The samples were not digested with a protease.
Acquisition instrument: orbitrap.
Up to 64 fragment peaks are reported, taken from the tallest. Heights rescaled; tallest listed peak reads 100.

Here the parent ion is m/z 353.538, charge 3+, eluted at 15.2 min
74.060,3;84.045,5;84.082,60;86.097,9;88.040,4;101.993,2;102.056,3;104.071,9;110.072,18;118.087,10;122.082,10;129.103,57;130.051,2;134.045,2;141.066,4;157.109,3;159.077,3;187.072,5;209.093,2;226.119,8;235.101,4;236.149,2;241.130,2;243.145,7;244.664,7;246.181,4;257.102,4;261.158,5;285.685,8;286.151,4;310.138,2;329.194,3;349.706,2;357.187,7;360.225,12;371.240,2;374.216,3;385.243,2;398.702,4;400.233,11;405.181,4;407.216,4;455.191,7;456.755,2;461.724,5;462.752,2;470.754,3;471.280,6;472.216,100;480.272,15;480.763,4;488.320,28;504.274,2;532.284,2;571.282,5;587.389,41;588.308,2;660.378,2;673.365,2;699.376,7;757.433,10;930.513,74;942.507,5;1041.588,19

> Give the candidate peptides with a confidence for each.
READVKNKV (confident, 99%)

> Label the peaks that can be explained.
472.216 b4 | 84.082 imm(K-NH3) | 587.389 y5 | 488.320 y4 | 360.225 y3 | 118.087 y1 | 285.685 y5-NH3++ | 244.664 y4++ | 699.376 b6 | 357.187 b3 | 455.191 b4-NH3 | 571.282 b5 | 84.045 imm(E-H2O) | 88.040 imm(D) | 398.702 b7-NH3++ | 286.151 b2 | 407.216 b7++ | 246.181 y2 | 102.056 imm(E) | 329.194 a3 | 462.752 b8-NH3++ | 236.149 y4-NH3++ | 371.240 int. KNK

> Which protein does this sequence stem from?
Cotranscriptional regulator ARB2A (ARB2A, Q8WUF8), residues 306 to 314.

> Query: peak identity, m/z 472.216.
The identity of the m/z 472.216 peak is b4: the first 4 residues (READ), charge 1+.

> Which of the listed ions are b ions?
b2, b3, b4, b5, b6 and b7.

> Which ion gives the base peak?
The peak at m/z 472.216 is b4: the first 4 residues (READ), charge 1+.